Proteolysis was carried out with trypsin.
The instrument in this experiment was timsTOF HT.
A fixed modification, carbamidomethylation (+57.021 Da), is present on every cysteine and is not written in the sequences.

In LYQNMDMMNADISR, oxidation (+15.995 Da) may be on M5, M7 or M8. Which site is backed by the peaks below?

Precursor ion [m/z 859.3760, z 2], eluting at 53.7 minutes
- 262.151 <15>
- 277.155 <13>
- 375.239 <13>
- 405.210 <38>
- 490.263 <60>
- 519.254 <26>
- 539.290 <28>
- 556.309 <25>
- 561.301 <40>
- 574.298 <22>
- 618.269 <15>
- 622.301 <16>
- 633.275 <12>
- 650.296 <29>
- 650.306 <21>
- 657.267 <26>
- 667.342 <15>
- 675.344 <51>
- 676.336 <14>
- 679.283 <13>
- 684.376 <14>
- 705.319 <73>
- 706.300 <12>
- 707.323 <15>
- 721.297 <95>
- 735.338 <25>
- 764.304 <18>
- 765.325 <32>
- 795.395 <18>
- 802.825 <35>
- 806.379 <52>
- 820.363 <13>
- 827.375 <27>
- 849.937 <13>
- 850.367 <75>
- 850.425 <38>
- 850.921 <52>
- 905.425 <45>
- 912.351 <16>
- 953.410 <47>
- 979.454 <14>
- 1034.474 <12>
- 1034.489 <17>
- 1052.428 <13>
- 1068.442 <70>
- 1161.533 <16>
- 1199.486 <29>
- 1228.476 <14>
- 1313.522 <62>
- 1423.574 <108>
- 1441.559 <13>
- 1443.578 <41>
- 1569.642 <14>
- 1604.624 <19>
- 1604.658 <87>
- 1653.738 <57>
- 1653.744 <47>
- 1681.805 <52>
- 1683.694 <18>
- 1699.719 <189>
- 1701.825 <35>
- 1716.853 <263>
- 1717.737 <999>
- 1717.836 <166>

Ion evidence (y7 at 806.379 and b7 at 912.351) fits M7, not M8. What is seen for b6 at 765.325, y8 at 953.410 and y9 at 1068.442 fits M7 and does not fit M5. The modification is placed on M7, which gives LYQNMDM(ox)MNADISR.

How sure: 0.99
Peak annotations: 262.151 -> y2, 277.155 -> b2, 375.239 -> y3, 405.210 -> b3, 490.263 -> y4, 519.254 -> b4, 561.301 -> y5, 622.301 -> a5, 633.275 -> b5-17, 650.296 -> b5, 657.267 -> y11^2, 675.344 -> y6, 721.297 -> y12^2, 765.325 -> b6, 802.825 -> y13^2, 806.379 -> y7, 827.375 -> precursor-64^2, 850.367 -> precursor-18^2, 912.351 -> b7, 953.410 -> y8, 1068.442 -> y9, 1199.486 -> y10, 1228.476 -> b10, 1313.522 -> y11, 1423.574 -> y12-18, 1441.559 -> y12, 1604.658 -> y13, 1717.737 -> precursor